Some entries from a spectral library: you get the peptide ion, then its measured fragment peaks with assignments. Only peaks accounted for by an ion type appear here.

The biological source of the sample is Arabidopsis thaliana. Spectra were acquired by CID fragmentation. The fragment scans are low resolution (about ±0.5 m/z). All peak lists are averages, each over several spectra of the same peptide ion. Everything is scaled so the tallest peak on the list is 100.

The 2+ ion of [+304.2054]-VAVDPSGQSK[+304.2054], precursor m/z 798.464
(404.21,26) = b_1
(451.50,6) = y_1
(475.36,12) = b_2
(546.47,5) = a_3
(574.52,12) = b_3
(575.41,3) = b_3 isotope
(689.50,94) = b_4
(690.50,19) = b_4 isotope
(723.50,4) = y_4
(873.66,2) = b_6
(889.48,5) = y_6-H2O
(907.50,100) = y_6
(908.66,36) = y_6 isotope
(1022.58,12) = y_7
(1023.60,4) = y_7 isotope
(1058.54,4) = b_8
(1121.77,6) = y_8
(1192.66,28) = y_9
(1193.75,12) = y_9 isotope
How sure: very high, 99%

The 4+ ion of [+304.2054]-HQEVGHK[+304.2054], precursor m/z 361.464
(110.11,42) = immonium H
(221.50,80) = b_1++
(331.88,100) = b_6+++
(350.25,67) = b_3++
(372.66,32) = y_4++
(428.18,95) = b_5++
(442.34,59) = b_1
(443.51,13) = b_1 isotope
(451.35,92) = y_1
(452.44,23) = y_1 isotope
(496.94,31) = b_6++
(501.42,62) = y_6++
How sure: very high, 99%

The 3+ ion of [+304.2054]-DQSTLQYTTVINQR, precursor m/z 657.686
(417.18,8) = y_3
(530.34,14) = y_4
(531.41,2) = y_4 isotope
(570.91,9) = b_7++
(617.28,4) = b_3-H2O
(629.39,10) = y_5
(635.35,100) = b_3
(636.41,6) = b_3 isotope
(662.95,2) = b_9-H2O++
(712.58,34) = y_12++
(721.35,3) = b_10++
(730.46,4) = y_6
(777.87,11) = b_11++
(977.52,4) = b_6
How sure: very high, 99%